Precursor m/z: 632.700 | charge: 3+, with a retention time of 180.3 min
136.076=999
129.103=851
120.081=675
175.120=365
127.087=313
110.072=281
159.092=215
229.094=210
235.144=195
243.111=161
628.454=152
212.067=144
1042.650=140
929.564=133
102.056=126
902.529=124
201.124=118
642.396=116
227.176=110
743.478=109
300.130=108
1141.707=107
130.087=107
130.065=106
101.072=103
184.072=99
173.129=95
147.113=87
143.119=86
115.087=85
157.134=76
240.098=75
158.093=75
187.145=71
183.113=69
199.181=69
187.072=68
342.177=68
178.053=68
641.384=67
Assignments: Q immonium (101.072), y1-NH3 (158.093), W immonium (159.092), y1 (175.120), b2-NH3 (212.067), b2 (229.094), b3 (300.130), internal NQV (342.177), y5 (628.454), y6 (743.478), y7 (929.564), y8 (1042.650), y9 (1141.707)
Peptide candidates:
1. NNALNQVVLWDKIVLR selected as M+1 (0.85)
Modifications: none
Calculated mass: 1894.0789 Da
Organism: Homo sapiens
Residues the ladder does not order: L4-V7, K12-L15

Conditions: Sample: Homo sapiens. Experimental condition: material: peripheral blood mononuclear cells; treatment: inflammatory stimulation; extract: nuclear proteins; method: Q Exactive LC-MS/MS. Proteins were proteolysed with trypsin. The method of fragmentation was HCD.